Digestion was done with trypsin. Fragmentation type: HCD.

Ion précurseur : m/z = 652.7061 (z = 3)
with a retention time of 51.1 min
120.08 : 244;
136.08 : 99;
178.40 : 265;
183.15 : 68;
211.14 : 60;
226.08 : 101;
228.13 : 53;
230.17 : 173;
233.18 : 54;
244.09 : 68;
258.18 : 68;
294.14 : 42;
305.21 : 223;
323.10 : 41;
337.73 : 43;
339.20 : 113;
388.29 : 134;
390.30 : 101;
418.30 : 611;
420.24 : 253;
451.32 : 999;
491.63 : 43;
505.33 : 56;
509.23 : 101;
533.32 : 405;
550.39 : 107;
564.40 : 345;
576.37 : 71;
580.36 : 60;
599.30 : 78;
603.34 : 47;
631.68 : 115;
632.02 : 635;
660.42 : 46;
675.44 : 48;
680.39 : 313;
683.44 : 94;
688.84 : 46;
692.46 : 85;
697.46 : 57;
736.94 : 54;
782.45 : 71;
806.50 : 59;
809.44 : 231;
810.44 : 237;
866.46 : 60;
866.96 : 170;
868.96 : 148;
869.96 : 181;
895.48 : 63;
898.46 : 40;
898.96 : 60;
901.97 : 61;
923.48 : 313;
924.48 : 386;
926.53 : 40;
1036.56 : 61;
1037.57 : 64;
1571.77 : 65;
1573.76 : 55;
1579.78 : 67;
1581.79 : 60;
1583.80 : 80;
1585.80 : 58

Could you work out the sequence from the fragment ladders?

The neutral mass calculated from the precursor m/z 652.7061 and charge 3+ is 1955.096 Da.

y series read C-terminus first; origin at water plus a proton (19.018):
y1 451.32: +432.30 = K(+304.21)
y2 564.40: +113.08 = L/I
y3 692.46: +128.06 = Q
y4 806.50: +114.04 = N
The whole peptide (MH+) lies 1149.60 above the last y ion, matching a gap that this step does not resolve

b ions read from the N-terminal end; the starting point is a proton (1.007):
b1 420.24: +419.23 = D with the terminal +304.21
b2 533.32: +113.08 = L/I
b3 680.39: +147.07 = F
b4 809.44: +129.05 = E
b5 923.48: +114.04 = N
b6 1036.56: +113.08 = L/I

Between the cleavages of b 1036.56 and y 806.50, by the precursor mass: 114.05 = N

Record: peptide (tmtpro)-DIFENLNNQLK(tmtpro), matched; mass 1955.097 Da, calculated. These steps cannot tell L from I.

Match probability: 0.99
Peaks accounted for: {"imm F": 120.08, "tag ion": 305.21, "b1": 420.24, "y1": 451.32, "a2": 505.33, "b2": 533.32, "y2": 564.40, "y3-17": 675.44, "b3": 680.39, "y3": 692.46, "y4": 806.50, "b4": 809.44, "b4 13C": 810.44, "a5": 895.48, "b5": 923.48, "b6": 1036.56, "b6 13C": 1037.57}